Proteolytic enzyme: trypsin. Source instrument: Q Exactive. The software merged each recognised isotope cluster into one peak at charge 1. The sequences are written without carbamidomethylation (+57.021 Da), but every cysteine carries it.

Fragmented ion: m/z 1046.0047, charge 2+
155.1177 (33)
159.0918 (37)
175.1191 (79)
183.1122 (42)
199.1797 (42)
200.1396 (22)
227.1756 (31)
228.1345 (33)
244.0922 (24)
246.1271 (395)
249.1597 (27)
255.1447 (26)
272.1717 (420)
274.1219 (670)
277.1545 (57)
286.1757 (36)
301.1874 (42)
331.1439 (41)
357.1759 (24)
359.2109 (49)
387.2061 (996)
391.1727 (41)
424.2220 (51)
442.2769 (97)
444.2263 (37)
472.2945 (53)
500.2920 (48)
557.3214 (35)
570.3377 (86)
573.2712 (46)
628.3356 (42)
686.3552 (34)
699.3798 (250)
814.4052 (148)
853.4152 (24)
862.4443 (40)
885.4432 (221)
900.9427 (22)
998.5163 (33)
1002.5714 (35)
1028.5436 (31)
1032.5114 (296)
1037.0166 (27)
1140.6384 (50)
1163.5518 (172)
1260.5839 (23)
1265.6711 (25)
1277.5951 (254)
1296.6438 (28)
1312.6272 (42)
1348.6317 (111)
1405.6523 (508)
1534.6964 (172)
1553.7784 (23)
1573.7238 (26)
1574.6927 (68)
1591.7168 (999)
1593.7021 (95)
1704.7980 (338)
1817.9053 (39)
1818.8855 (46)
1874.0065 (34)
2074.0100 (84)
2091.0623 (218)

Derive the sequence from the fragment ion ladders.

Precursor record: m/z 1046.0047 | charge 2+ | neutral mass 2089.995 Da.

For the y series, read from the C-terminus and start from water plus a proton (19.018):
y1 175.1191: +156.1013 = R
y2 272.1717: +97.0526 = P
y4 442.2769: +170.1052 = a mass that would fit A + V, or G + L/I
y5 570.3377: +128.0608 = Q
y6 699.3798: +129.0421 = E
y(n) 885.4432: +186.0634 = a mass that would fit W, or A + D, or E + G
y(n) 1032.5114: +147.0682 = F
y(n) 1163.5518: +131.0404 = M
y(n) 1348.6317: +185.0799 = a mass that would fit A + N, or G + Q
y(n) 1405.6523: +57.0206 = G
y(n) 1534.6964: +129.0441 = E
y(n) 1591.7168: +57.0204 = G
y(n) 1704.7980: +113.0812 = L/I
Last y ion to MH+: 386.20 = a gap of unknown composition

b fragments, read from the N-terminus, starting with one proton (1.007):
b2 274.1219: +273.1146 = a mass that would fit C(+57.02) + L/I, or S + W
b3 387.2061: +113.0842 = L/I
b4 500.2920: +113.0859 = L/I
b(n) 686.3552: +186.0632 = a mass that would fit W, or A + D, or E + G
b(n) 814.4052: +128.0500 = a mass that would fit Q, or A + G
b(n) 1277.5951: +463.1899 = a gap of unknown composition

b 814.4052 plus y 1348.6317 differs from the neutral mass plus two protons by 71.03 = A
b 814.4052 plus y 1163.5518 differs from the neutral mass plus two protons by 114.05 = N
b 1277.5951 plus y 885.4432 differs from the neutral mass plus two protons by 71.03 = A
b 1277.5951 plus y 699.3798 differs from the neutral mass plus two protons by 115.03 = D

Together the steps give {273.1146}LLGEGANMFADEQ{170.1052}PR, with each open stretch written as its mass. I and L are not distinguished.

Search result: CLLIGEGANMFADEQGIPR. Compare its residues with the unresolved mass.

273.1146 Da is C(cam)L, whose residues add up to 273.115.
170.1052 Da is GI, whose residues add up to 170.106.
Its calculated mass is 2089.992 Da, and the precursor gives 2089.995.

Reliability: confident
Labelled peaks: y15 (1591.7168) | b3 (387.2061) | b2 (274.1219) | y13 (1405.6523) | y2 (272.1717) | a2 (246.1271) | y16 (1704.7980) | y9 (1032.5114) | b12 (1277.5951) | y6 (699.3798) | y8 (885.4432) | y14 (1534.6964) | y10 (1163.5518) | b8 (814.4052) | y12 (1348.6317) | y4 (442.2769) | y5 (570.3377) | y1 (175.1191) | y15-NH3 (1574.6927) | a4 (472.2945) | a3 (359.2109) | b4 (500.2920) | y10-H2O^2 (573.2712) | int. LL-CO (199.1797) | b6 (686.3552) | int. LL (227.1756) | y2-NH3 (255.1447) | int. GEG (244.0922) | int. IGEG (357.1759) | b12-NH3 (1260.5839)